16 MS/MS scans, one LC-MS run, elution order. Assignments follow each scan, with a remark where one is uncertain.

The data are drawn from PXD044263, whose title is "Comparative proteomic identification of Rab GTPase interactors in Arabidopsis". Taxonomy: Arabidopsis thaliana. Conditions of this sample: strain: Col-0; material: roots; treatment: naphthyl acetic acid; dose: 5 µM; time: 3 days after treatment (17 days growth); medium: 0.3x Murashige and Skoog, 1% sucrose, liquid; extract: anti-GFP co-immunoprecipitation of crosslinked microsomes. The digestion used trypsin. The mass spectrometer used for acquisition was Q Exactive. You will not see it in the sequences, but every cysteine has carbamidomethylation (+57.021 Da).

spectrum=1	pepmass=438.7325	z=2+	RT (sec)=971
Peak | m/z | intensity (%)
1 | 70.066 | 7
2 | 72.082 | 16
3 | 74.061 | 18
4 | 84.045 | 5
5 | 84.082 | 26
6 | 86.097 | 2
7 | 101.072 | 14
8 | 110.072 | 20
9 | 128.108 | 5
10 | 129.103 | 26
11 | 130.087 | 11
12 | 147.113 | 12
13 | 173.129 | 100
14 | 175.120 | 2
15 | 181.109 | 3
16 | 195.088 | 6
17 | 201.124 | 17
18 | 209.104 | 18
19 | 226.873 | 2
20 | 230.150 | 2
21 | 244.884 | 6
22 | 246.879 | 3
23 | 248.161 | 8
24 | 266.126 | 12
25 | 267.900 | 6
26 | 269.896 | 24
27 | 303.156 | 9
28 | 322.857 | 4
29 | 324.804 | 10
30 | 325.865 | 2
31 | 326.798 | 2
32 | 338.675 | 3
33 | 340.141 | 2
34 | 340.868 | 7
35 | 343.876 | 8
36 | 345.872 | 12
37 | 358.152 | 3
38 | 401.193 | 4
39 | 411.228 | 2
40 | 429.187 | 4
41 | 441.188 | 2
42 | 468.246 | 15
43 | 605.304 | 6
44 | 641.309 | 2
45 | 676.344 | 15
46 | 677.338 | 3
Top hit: TVAHGYTK - very high, 99%
Ion assignments:
mz,ion
173.129,a2
84.082,imm K-NH3
129.103,y1-H2O
110.072,imm H
209.104,internal AH
74.061,a1
201.124,b2
72.082,imm V
676.344,y6
468.246,y4
147.113,y1
266.126,internal AHG
130.087,y1-NH3
303.156,y5++
248.161,y2
195.088,internal HG
605.304,y5
429.187,internal AHGY
338.675,y6++
358.152,internal HGY
181.109,internal AH-CO
230.150,y2-H2O
411.228,y3

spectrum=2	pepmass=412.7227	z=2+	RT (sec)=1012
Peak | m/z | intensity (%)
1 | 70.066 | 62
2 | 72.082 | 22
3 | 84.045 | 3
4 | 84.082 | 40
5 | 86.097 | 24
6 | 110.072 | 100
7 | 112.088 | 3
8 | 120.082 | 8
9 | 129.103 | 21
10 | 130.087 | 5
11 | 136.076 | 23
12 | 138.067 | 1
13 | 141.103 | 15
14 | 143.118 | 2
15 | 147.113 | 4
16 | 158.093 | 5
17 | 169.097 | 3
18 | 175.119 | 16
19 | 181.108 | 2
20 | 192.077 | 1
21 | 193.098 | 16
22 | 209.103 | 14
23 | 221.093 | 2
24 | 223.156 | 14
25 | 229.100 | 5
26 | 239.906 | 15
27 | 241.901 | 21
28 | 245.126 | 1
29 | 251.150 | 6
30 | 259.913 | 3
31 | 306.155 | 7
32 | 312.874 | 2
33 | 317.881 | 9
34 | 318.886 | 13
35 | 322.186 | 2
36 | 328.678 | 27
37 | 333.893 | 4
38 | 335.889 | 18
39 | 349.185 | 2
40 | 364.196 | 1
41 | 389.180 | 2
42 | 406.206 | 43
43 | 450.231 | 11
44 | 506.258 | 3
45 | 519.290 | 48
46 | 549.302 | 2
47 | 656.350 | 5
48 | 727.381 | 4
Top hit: PAHLGSSR - very high, 99%
Ion assignments:
mz,ion
110.072,imm H
70.066,imm P
519.290,y5
406.206,y4
328.678,y6++
86.097,imm L/I
175.119,y1
141.103,a2
223.156,internal HL-CO
209.103,internal AH
306.155,b3
251.150,internal HL
656.350,y6
158.093,y1-NH3
727.381,y7
112.088,imm R-NH3
169.097,b2
389.180,y4-NH3
322.186,internal AHL
349.185,y3
181.108,internal AH-CO
245.126,y2-NH3
364.196,y7++

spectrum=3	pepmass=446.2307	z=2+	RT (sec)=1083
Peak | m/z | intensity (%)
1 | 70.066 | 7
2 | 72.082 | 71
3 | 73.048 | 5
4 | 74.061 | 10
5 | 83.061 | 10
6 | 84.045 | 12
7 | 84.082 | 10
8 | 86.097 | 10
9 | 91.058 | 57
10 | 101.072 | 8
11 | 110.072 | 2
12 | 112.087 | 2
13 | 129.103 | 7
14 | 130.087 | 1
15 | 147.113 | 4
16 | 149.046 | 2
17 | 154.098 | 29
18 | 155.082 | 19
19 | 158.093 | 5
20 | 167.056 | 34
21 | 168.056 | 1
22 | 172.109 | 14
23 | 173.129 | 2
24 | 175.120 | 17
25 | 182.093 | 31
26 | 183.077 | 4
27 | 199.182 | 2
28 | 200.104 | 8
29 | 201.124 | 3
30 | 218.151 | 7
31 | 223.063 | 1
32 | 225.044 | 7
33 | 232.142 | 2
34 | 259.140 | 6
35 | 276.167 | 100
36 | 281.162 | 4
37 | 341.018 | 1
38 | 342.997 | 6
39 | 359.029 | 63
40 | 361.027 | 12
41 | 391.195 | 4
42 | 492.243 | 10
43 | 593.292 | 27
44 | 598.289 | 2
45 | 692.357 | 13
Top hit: QAVTTDTR - very high, 99%
Ion assignments:
mz,ion
276.167,y2
72.082,imm V
182.093,b2-H2O
593.292,y5
175.120,y1
172.109,a2
692.357,y6
84.045,imm Q-NH3
492.243,y4
74.061,imm T
200.104,b2
101.072,a1
259.140,y2-NH3
158.093,y1-NH3
391.195,y3
183.077,b2-NH3
281.162,b3-H2O
201.124,internal VT
173.129,internal VT-CO
598.289,b6-H2O
112.087,imm R-NH3

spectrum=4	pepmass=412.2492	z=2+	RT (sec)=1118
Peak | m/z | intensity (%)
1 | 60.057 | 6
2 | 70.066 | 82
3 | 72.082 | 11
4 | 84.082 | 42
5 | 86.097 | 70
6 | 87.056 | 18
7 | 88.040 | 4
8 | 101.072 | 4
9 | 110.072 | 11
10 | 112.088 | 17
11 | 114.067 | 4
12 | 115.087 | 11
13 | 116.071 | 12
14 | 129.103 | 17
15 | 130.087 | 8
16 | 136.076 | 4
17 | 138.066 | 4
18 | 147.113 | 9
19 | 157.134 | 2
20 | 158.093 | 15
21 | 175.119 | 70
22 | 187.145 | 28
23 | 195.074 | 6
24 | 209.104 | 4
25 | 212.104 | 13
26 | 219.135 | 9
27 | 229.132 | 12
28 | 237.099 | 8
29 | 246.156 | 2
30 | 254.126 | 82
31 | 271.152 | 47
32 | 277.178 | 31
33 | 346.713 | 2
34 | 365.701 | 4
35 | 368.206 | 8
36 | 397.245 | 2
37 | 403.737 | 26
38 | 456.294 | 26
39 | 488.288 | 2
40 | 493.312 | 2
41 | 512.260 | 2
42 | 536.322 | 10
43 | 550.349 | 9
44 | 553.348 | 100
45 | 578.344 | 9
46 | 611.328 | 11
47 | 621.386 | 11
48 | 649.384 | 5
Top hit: NRPPIAR - high, 85% or something else - very low, 15%
Ion assignments:
mz,ion
553.348,y5
70.066,imm P
254.126,b2-NH3
175.119,y1
86.097,imm L/I
271.152,b2
277.178,y5++
456.294,y4
403.737,precursor-NH3++
87.056,a1
112.088,imm R-NH3
158.093,y1-NH3
229.132,y2-NH3
621.386,a6
536.322,y5-NH3
578.344,b5
550.349,a5
368.206,b3
649.384,b6
246.156,y2
346.713,y6-NH3++

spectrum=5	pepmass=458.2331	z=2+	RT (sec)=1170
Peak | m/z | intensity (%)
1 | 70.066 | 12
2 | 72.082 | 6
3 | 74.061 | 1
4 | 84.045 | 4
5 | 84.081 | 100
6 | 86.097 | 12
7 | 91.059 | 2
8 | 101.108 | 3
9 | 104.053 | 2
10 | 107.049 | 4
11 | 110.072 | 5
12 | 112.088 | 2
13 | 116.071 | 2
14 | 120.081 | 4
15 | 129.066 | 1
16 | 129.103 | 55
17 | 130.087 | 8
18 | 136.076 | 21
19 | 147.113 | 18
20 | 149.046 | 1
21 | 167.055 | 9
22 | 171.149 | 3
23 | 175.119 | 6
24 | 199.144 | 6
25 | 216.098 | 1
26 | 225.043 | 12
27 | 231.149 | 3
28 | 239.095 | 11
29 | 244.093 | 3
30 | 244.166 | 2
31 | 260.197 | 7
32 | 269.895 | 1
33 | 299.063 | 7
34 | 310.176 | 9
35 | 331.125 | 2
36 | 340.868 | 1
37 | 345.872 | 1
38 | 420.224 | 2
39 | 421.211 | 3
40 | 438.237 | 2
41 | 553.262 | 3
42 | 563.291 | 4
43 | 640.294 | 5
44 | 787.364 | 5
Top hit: KFSN[Deamidated]QYK - very high, 99%
Ion assignments:
mz,ion
84.081,imm K-NH3
129.103,y1-H2O
136.076,imm Y
147.113,y1
310.176,y2
130.087,y1-NH3
640.294,y5
787.364,y6
120.081,imm F
84.045,imm Q-NH3
421.211,y3-NH3
101.108,a1
553.262,y4
331.125,internal SN[Deamidated]Q
420.224,y3-H2O
438.237,y3

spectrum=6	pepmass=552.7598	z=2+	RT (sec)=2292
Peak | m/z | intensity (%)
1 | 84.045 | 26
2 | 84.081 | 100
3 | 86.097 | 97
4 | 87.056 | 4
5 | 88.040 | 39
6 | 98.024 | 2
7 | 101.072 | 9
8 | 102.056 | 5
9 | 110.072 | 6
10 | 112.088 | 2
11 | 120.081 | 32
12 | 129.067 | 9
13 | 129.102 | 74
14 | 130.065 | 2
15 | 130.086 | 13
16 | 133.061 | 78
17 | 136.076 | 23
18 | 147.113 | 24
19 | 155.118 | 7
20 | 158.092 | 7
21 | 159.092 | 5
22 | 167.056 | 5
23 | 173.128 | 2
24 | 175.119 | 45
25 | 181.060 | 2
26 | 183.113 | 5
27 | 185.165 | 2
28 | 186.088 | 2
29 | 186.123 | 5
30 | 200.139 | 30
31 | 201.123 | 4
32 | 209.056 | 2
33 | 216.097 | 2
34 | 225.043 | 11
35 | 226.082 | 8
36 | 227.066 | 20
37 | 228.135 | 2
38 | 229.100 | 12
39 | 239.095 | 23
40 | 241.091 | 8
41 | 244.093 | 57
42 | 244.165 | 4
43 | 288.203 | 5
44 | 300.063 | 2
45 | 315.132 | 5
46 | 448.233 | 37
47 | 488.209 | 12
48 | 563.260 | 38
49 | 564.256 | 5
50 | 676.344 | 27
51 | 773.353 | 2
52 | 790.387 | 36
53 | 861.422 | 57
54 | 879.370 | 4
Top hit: DQANIDCLR - very high, 99%
Ion assignments:
mz,ion
86.097,imm L/I
861.422,y7
244.093,b2
175.119,y1
88.040,a1
563.260,y4
448.233,y3
790.387,y6
200.139,internal NI-CO
676.344,y5
84.045,imm Q-NH3
227.066,b2-NH3
101.072,imm Q
226.082,b2-H2O
158.092,y1-NH3
288.203,y2
315.132,b3
87.056,imm N
186.088,internal AN
112.088,imm R-NH3
228.135,internal NI
216.097,a2

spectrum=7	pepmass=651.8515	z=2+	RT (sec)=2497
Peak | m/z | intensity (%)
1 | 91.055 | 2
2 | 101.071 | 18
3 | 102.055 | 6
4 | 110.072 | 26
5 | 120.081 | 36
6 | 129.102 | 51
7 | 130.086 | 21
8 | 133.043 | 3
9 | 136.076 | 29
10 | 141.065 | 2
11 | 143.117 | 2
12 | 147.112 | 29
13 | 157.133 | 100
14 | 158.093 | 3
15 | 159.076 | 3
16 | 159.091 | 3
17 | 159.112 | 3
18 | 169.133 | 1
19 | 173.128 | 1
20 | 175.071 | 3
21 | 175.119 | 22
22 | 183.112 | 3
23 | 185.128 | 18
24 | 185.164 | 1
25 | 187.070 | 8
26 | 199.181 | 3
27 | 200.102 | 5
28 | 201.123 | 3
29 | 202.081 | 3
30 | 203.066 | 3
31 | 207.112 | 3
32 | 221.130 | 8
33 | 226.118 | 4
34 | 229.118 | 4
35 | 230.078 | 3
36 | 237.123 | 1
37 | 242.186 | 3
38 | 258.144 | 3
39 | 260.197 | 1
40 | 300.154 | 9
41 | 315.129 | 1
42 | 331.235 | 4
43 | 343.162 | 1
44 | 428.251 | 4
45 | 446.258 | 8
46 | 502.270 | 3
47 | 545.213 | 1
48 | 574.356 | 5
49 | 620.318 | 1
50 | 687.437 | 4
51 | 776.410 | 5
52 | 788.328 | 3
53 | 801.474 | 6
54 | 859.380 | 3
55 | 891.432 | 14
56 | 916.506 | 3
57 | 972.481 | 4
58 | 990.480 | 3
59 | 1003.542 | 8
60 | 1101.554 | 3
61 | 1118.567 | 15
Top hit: AIDSN[Deamidated]NLKDALK - high, 90% or AIDSNN[Deamidated]LKDALK - very low, 5%
Ion assignments, assuming the first:
mz,ion
157.133,a2
129.102,y1-H2O
147.112,y1
130.086,y1-NH3
185.128,b2
1118.567,y10
300.154,b3
446.258,y4
1003.542,y9
187.070,internal DA
801.474,y7
574.356,y5
229.118,internal ID
331.235,y3
972.481,b9
687.437,y6
428.251,y4-H2O
230.078,internal N[Deamidated]N
916.506,y8
502.270,y9++
202.081,internal N[Deamidated]N-CO
201.123,internal ID-CO
159.076,internal DA-CO
1101.554,y10-NH3
175.071,internal DS-CO
242.186,y2-H2O
203.066,internal DS
260.197,y2
343.162,internal N[Deamidated]NL

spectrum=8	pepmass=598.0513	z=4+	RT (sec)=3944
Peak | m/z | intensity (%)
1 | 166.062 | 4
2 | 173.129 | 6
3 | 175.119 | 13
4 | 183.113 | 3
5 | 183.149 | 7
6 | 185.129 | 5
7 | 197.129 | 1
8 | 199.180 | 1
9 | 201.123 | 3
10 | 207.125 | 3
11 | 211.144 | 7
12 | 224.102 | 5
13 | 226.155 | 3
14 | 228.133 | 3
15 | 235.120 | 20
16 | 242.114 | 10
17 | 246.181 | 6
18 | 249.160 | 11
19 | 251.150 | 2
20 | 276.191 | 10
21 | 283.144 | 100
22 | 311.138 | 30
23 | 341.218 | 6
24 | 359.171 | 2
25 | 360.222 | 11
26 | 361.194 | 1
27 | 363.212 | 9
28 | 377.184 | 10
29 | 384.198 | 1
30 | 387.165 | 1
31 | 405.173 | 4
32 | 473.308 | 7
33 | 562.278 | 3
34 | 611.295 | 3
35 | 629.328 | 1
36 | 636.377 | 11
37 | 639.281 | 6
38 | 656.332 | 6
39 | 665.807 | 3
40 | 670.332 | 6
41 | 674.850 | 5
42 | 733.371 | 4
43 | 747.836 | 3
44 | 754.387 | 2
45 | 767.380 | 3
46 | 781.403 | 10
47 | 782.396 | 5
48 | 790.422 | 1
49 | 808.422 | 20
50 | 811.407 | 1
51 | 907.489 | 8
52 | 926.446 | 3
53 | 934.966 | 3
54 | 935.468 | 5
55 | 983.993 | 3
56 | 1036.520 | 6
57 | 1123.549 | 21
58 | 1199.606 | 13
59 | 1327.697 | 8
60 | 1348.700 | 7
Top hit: FYLPGSYPHKYEVGDYLNVK - very high, 99%
Ion assignments:
mz,ion
283.144,a2
311.138,b2
235.120,internal PH
808.422,y7
1199.606,y10
636.377,y5
360.222,y3
781.403,y13++
242.114,internal PGS
363.212,internal PHK
907.489,y8
1327.697,y11
473.308,y4
183.149,internal LP-CO
211.144,internal LP
246.181,y2
1036.520,y9
935.468,y16++ isotope
782.396,b13-H2O++
224.102,internal PGS-H2O
405.173,internal PGSY
926.446,y16-NH3++
207.125,internal PH-CO
228.133,internal LN
934.966,y16++
754.387,internal PHKYEV
790.422,y7-H2O

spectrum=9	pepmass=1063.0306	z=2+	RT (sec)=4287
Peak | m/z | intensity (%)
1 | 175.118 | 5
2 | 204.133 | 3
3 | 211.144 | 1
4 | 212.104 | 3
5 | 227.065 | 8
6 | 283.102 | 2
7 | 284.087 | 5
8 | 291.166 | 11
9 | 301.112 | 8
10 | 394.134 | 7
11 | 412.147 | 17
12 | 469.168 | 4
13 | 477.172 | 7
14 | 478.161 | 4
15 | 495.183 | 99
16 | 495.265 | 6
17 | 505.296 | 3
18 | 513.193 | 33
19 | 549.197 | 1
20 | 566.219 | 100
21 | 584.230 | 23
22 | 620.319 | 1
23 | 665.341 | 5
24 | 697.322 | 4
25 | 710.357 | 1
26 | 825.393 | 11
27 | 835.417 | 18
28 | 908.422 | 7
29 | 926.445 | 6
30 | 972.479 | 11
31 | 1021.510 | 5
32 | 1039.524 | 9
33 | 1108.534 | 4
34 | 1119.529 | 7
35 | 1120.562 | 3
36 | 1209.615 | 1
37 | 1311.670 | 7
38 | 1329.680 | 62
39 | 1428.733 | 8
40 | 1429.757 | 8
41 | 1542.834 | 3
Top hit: ENGQ[Ammonia-loss]TALVPLFHSQDTISGK - low, 40% or EN[Ammonia-loss]GQTALVPLFHSQDTISGK - very low, 30% or something else - very low, 30%
Ion assignments, assuming the first:
mz,ion
566.219,b6-H2O
495.183,b5-H2O
1329.680,y12
513.193,b5
584.230,b6
835.417,y8
412.147,b4
972.479,y9
291.166,y3
227.065,b2-NH3
1428.733,y13
301.112,b3
394.134,b4-H2O
1311.670,y12-H2O
1119.529,y10
284.087,b3-NH3
665.341,y12++
697.322,b7
204.133,y2
505.296,y5
283.102,b3-H2O
211.144,internal PL
620.319,y6
710.357,internal PLFHSQ

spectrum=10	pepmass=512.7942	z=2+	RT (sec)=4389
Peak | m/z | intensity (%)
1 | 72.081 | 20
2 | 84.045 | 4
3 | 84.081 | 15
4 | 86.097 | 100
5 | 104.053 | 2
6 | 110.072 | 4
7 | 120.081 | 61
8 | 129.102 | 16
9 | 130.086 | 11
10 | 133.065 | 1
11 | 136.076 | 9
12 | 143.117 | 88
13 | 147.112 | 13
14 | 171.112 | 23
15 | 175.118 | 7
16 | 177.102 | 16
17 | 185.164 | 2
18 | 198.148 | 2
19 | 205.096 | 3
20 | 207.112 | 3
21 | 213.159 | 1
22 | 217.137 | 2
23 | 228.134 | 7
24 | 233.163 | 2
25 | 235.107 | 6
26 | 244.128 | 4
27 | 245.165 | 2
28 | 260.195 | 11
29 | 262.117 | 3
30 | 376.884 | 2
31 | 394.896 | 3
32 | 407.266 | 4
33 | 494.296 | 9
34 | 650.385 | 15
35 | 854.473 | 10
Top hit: GLGFGVSFLK - very high, 99%
Ion assignments:
mz,ion
86.097,imm L/I
143.117,a2
120.081,imm F
171.112,b2
72.081,imm V
129.102,y1-H2O
177.102,internal GF-CO
84.081,imm K-NH3
650.385,y6
147.112,y1
130.086,y1-NH3
260.195,y2
854.473,y8
494.296,y4
228.134,b3
235.107,internal SF
244.128,internal GVS
407.266,y3
262.117,internal GFG
207.112,internal SF-CO
205.096,internal GF

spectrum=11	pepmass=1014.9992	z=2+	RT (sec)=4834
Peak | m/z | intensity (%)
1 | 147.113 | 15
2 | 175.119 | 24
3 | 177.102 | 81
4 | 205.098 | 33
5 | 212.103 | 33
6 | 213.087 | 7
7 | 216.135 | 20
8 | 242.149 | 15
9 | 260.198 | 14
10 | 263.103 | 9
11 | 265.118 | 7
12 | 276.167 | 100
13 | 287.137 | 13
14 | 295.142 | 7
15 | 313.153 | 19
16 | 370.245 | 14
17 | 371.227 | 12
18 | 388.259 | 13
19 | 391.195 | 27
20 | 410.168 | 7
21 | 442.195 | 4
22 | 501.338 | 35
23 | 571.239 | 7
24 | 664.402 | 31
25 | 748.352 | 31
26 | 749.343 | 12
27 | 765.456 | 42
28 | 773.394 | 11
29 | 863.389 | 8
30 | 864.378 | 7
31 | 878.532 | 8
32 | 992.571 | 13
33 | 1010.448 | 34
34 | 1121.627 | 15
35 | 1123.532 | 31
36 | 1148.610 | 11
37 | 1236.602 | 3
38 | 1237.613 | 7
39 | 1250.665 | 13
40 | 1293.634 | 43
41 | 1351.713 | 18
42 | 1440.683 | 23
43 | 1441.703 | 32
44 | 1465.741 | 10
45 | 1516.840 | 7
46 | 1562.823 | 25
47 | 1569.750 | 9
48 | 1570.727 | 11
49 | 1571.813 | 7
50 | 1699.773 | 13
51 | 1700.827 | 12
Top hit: ISKEEFGLIFDELDDTR via the M+2 peak - high, 90%
Ion assignments:
mz,ion
276.167,y2
1293.634,y11
1010.448,y8
748.352,y6
1123.532,y9
391.195,y3
175.119,y1
773.394,b7-H2O
1569.750,y13
863.389,y7
1237.613,y10 isotope
1236.602,y10

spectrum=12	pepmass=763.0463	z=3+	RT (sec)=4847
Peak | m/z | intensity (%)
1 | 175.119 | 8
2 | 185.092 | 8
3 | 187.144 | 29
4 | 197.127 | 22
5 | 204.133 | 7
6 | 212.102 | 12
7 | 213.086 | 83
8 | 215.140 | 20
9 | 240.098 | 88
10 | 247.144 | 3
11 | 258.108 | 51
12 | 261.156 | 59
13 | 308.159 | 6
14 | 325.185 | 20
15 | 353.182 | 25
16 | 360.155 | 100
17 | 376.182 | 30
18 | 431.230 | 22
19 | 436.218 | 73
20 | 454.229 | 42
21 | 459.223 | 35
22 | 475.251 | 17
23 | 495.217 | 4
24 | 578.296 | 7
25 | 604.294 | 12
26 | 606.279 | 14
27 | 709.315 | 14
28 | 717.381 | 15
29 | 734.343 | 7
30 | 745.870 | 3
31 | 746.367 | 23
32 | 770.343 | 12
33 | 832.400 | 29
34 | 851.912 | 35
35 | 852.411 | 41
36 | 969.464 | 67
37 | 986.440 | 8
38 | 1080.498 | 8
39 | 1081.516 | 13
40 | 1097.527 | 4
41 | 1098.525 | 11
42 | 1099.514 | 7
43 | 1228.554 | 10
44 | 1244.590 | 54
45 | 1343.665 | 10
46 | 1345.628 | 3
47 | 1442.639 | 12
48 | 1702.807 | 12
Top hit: EQLTIPDFVFQHDLEVN[Deamidated]GGK - very high, 99%
Ion assignments:
mz,ion
360.155,internal PDF
240.098,b2-H2O
213.086,internal PD
969.464,y9
261.156,y3
1244.590,y11
258.108,b2
454.229,b4-H2O
852.411,y15++ isotope
851.912,y15++
459.223,internal PDFV
376.182,y4
187.144,internal LT-CO
832.400,y8
353.182,b3-H2O
197.127,internal LT-H2O
215.140,internal LT
475.251,y5
717.381,y7
1702.807,y15
604.294,y6
1343.665,y12
185.092,internal PD-CO
1080.498,y10-NH3
204.133,y2
495.217,internal HDLE
1097.527,y10
745.870,y13++
247.144,internal FV

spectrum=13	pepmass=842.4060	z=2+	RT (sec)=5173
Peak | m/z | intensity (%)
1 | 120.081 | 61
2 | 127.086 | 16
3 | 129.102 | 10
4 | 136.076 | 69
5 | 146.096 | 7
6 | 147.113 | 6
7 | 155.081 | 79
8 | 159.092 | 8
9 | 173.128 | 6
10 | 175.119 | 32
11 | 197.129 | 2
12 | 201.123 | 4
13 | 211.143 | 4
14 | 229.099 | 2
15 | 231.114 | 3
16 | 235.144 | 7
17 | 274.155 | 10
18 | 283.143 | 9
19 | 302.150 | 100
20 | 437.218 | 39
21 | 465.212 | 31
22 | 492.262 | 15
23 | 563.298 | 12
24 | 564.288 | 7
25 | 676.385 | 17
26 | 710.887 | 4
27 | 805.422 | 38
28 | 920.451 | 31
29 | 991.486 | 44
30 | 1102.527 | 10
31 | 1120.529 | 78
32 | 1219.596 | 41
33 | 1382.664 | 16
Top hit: [Delta:H(2)C(2)]-AGFYVEADELASMVR - high, 85% or something else - very low, 15%
Ion assignments:
mz,ion
302.150,b3
155.081,b2
1120.529,y10
136.076,imm Y
120.081,imm F
991.486,y9
1219.596,y11
437.218,a4
805.422,y7
175.119,y1
920.451,y8
465.212,b4
676.385,y6
1382.664,y12
127.086,a2
492.262,y4
563.298,y5
1102.527,y10-H2O
274.155,a3
564.288,b5
231.114,internal MV

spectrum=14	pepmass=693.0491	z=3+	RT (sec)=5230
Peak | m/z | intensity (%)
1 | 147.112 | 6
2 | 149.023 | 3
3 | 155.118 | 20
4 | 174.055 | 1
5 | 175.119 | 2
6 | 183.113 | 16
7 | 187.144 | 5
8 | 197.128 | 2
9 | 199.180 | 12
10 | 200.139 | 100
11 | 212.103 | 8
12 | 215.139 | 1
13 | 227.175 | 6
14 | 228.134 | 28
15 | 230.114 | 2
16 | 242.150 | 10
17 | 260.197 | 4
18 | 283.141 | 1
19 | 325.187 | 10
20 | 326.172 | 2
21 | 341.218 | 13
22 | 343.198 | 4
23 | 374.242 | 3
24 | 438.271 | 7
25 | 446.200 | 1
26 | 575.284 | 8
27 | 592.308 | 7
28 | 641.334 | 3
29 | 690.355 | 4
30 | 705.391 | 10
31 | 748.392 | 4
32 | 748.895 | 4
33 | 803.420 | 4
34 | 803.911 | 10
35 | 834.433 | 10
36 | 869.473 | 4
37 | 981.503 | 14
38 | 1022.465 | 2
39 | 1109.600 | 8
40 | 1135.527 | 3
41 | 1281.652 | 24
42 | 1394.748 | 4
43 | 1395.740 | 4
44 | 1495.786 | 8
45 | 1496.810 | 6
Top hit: NILLQTIGDKFELW[Dioxidation]NLK - high, 90%
Ion assignments:
mz,ion
200.139,a2
228.134,b2
1281.652,y10
981.503,y7
341.218,b3
199.180,internal IL-CO
705.391,y5
242.150,internal LQ
803.911,y13-NH3++
834.433,y6
325.187,internal LQT-H2O
1109.600,y8
575.284,y4-NH3
1495.786,y12
212.103,internal QT-H2O
592.308,y4
147.112,y1
227.175,internal IL
187.144,internal TI-CO
343.198,internal LQT
1395.740,y11 isotope
748.895,y12++ isotope
1394.748,y11
748.392,y12++
803.420,y13-H2O++
260.197,y2
641.334,y10++
374.242,y3
230.114,internal QT
197.128,internal TI-H2O
215.139,internal TI
446.200,internal LW[Dioxidation]N

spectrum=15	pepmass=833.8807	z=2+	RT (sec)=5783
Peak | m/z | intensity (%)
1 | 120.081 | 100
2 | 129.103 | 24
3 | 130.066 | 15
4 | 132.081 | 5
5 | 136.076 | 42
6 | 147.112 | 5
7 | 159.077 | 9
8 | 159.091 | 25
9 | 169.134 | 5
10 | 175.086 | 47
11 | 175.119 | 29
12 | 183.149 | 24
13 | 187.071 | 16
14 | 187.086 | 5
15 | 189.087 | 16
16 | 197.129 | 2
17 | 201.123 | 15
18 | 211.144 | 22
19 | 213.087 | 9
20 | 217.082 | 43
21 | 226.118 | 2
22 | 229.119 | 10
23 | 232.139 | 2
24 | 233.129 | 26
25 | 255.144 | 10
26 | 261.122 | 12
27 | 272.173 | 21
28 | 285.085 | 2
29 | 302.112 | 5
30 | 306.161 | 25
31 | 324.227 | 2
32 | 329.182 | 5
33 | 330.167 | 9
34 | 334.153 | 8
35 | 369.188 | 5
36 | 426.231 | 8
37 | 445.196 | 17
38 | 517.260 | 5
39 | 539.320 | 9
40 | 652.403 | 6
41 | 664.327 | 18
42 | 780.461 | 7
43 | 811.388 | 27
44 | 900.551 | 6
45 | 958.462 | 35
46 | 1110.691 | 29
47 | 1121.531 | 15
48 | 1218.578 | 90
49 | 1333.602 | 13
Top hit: FWDPYFFFMNPR - very high, 99%
Ion assignments:
mz,ion
120.081,imm F
1218.578,y9
136.076,imm Y
958.462,y7
175.119,y1
811.388,y6
233.129,internal PY-CO
306.161,a2
159.091,imm W
272.173,y2
664.327,y5
1121.531,y8
1333.602,y10
261.122,internal PY
255.144,y2-NH3
213.087,internal DP
334.153,b2
302.112,internal WD
369.188,y3-NH3
517.260,y4

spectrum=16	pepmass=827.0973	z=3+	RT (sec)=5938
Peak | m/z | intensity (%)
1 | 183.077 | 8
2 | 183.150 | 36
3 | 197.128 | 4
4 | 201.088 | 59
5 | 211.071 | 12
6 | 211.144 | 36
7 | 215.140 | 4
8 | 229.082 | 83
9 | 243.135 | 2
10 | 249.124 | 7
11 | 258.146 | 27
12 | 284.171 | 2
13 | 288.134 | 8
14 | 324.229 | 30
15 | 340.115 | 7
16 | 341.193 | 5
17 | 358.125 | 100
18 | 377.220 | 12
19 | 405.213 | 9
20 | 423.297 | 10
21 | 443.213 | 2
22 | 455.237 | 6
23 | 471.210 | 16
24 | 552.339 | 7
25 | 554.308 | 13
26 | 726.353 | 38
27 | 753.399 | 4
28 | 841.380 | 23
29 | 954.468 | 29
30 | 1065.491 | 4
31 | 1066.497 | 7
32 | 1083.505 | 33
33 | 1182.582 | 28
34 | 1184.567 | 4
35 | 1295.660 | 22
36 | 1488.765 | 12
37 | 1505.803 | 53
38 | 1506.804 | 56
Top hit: [Acetyl]-GEELFTGVVPILVELDGDVNGHK - high, 85% or something else - very low, 15%
Ion assignments:
mz,ion
358.125,b3
229.082,b2
201.088,a2
1506.804,y14 isotope
1505.803,y14
726.353,y7
211.144,internal PI
183.150,internal PI-CO
1083.505,y10
324.229,internal PIL
954.468,y9
1182.582,y11
258.146,internal TGV
841.380,y8
1295.660,y12
471.210,b4
554.308,y5
1488.765,y14-NH3
211.071,b2-H2O
423.297,internal VPIL
405.213,internal FTGV
1066.497,y10-NH3
552.339,internal PILVE
249.124,internal FT
340.115,b3-H2O
455.237,y4
341.193,y3
753.399,y14++
215.140,internal EL-CO
197.128,internal VP
1065.491,y10-H2O
443.213,a4
284.171,y2
243.135,internal EL